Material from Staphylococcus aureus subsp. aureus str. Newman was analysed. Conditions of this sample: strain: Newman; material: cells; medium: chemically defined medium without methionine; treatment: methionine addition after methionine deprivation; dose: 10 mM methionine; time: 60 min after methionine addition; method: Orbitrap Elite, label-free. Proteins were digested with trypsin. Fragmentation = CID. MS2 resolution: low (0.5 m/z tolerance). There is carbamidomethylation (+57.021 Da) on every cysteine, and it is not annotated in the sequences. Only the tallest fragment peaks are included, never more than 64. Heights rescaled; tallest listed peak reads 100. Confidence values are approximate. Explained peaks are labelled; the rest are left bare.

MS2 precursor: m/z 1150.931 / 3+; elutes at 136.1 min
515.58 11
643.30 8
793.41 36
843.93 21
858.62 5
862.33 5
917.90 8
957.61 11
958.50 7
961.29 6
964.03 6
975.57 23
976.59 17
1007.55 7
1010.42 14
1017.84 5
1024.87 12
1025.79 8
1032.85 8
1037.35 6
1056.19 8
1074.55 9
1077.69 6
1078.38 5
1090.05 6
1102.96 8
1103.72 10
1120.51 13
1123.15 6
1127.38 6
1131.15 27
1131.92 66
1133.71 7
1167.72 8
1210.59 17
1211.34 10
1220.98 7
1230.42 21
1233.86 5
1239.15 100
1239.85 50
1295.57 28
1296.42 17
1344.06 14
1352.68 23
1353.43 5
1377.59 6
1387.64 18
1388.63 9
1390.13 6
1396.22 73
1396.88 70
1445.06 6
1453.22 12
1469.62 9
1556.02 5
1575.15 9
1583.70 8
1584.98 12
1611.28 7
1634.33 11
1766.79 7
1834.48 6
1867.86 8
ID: unknown
Measured neutral mass: 3449.771 Da